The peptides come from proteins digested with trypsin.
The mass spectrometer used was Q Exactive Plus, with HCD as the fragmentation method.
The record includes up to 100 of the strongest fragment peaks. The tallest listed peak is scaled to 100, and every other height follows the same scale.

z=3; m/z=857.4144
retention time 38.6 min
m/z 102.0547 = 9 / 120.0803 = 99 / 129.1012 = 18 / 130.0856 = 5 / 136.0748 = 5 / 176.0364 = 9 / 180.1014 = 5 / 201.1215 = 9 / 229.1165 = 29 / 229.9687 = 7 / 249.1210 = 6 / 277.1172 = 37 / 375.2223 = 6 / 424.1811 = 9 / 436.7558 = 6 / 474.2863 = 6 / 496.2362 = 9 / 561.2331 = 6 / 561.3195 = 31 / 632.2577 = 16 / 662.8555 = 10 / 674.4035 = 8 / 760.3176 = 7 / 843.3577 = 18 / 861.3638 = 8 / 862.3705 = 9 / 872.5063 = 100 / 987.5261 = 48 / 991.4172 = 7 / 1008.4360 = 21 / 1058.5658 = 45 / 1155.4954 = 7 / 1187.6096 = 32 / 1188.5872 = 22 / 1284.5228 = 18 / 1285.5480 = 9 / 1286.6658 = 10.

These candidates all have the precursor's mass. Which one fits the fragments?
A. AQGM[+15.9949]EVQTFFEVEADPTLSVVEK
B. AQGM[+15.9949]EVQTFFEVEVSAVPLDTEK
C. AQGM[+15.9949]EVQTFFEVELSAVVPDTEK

Answer A: AQGM[+15.9949]EVQTFFEVEADPTLSVVEK.

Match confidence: firm, 99%
Fragment annotation: 872.5063 = y8 | 120.0803 = immonium F | 987.5261 = y9 | 1058.5658 = y10 | 277.1172 = FE internal | 1187.6096 = y11 | 561.3195 = y5 | 229.1165 = EV internal | 1008.4360 = b9 | 1284.5228 = b11 | 129.1012 = y1-H2O | 843.3577 = b8-H2O | 632.2577 = b6 | 1286.6658 = y12 | 201.1215 = LS internal | 424.1811 = FFE internal | 102.0547 = immonium E | 862.3705 = b8 13C | 861.3638 = b8 | 674.4035 = y6 | 760.3176 = b7 | 991.4172 = b9-NH3 | 1155.4954 = b10 | 436.7558 = y8++ | 375.2223 = y3 | 474.2863 = y4 | 249.1210 = TF internal | 130.0856 = y1-NH3